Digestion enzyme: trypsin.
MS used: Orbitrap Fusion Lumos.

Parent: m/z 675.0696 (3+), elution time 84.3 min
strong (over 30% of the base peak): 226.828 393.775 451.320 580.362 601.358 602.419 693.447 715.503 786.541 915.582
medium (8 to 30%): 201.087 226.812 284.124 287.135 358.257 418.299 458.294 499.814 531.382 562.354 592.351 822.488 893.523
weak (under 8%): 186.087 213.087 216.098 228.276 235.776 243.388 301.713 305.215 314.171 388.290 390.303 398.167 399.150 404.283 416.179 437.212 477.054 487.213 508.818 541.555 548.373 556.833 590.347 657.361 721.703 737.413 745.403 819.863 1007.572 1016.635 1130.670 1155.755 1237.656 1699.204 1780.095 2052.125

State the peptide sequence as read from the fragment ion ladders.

Taking the precursor at m/z 675.0696 with its charge of 3+, we get a neutral mass of 2022.187 Da.

Series: y; read from: C-terminus; start: water plus a proton (19.018):
y1 451.320: +432.302 = K(+304.21)
y2 580.362: +129.042 = E
y3 693.447: +113.085 = L/I
y4 822.488: +129.041 = E
y5 893.523: +71.035 = A
y6 1007.572: +114.049 = N
y8 1237.656: +230.084 = a gap that may be E + T (this step gives no order)
Beyond the last y ion, up to the whole peptide (MH+): 785.54 = a stretch that the mass alone does not identify

b ladder, read from the N-terminal end, beginning with a proton (1.007):
b1 418.299: +417.292 = L/I with the terminal +304.21
b2 531.382: +113.083 = L/I
b3 602.419: +71.037 = A
b4 715.503: +113.084 = L/I
b5 786.541: +71.038 = A
b6 915.582: +129.041 = E
b7 1016.635: +101.053 = T
b8 1130.670: +114.035 = N

With a calculated mass of 2022.186 Da, [TMTpro]-ILALAETNAELEK[TMTpro] is the matched peptide. The mass differences alone cannot distinguish L from I.

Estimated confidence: 99%
Fragment assignments: 186.09 is int NA, 201.09 is int AE, 216.10 is int TN, 287.14 is int TNA, 305.22 is whole tag, 314.17 is int LAE, 390.30 is a1, 416.18 is int AETN, 418.30 is b1, 451.32 is y1, 531.38 is b2, 562.35 is y2-18, 580.36 is y2, 602.42 is b3, 693.45 is y3, 715.50 is b4, 786.54 is b5, 822.49 is y4, 893.52 is y5, 915.58 is b6, 1007.57 is y6, 1016.64 is b7, 1130.67 is b8, 1237.66 is y8